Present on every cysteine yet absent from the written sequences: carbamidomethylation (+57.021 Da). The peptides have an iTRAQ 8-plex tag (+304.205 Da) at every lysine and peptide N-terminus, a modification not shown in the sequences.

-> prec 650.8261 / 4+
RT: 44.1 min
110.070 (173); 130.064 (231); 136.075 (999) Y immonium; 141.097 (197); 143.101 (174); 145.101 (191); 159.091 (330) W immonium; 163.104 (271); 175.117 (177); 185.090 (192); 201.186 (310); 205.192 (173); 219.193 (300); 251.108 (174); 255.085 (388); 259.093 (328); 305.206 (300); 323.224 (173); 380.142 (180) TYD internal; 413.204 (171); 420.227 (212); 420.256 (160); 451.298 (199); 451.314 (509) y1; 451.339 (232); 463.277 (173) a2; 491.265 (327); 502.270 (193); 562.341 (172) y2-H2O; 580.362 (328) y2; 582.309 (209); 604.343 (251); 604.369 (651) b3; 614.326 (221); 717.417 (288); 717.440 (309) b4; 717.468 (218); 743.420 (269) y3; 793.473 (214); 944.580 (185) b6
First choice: DALIINWNATYDYYEK 0.90
Intensity explained: 38%; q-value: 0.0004; Precursor neutral mass: 2599.275 Da; Stretches of unproven order: D1-L3, I5-N6, W7-Y13

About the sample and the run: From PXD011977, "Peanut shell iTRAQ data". This sample is of Arachis hypogaea origin. Conditions of this sample: run type: fraction series; material: shell; extract: high-pH reversed-phase peptide fraction; itraq channels: mixed treatment conditions. Protease: trypsin. Recorded on TripleTOF 5600.